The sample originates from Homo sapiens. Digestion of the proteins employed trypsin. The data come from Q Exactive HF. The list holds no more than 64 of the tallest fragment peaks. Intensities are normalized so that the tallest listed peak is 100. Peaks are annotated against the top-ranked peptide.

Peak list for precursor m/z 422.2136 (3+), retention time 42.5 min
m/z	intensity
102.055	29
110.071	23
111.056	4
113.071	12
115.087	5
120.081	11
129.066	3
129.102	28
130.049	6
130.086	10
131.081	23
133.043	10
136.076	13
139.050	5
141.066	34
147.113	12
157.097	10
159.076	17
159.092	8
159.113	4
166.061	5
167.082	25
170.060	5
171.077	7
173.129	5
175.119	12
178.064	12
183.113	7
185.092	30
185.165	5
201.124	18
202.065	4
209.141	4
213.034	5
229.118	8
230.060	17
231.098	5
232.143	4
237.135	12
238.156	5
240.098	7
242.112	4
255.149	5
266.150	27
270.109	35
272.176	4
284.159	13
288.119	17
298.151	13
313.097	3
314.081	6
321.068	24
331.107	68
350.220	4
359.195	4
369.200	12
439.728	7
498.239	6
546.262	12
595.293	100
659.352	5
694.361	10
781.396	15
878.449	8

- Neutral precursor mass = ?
  1263.619 Da [(m/z − 1.00728) × 3].

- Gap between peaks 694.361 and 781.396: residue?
  Delta = 87.035; match: serine (S) (residue mass 87.032).

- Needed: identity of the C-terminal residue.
  R = arginine.

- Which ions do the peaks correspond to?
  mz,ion
175.119,y1 +R
232.143,y2 +G
369.200,y3 +H
498.239,y4 +E
595.293,y5 +P
298.151,y5^2+
694.361,y6 +V
781.396,y7 +S
878.449,y8 +P
439.728,y8^2+
159.076,b2 +GT
288.119,b3 +E
141.066,b2-18
270.109,b3-18
131.081,a2
266.150,internal-VPS-18
284.159,internal-VPS
102.055,imm(E)
110.071,imm(H)

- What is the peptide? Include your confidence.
  GTEVPSVPEHGR
Conf.: 0.99
Lower-ranked matches: none close

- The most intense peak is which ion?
  For m/z 595.293, the assignment is y5: the last 5 residues (PEHGR), charge 1+.

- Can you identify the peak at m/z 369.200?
  The peak at m/z 369.200 belongs to y3, i.e. the last 3 residues (HGR), charge 1+.

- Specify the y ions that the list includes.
  y1, y2, y3, y4, y5, y6, y7 and y8.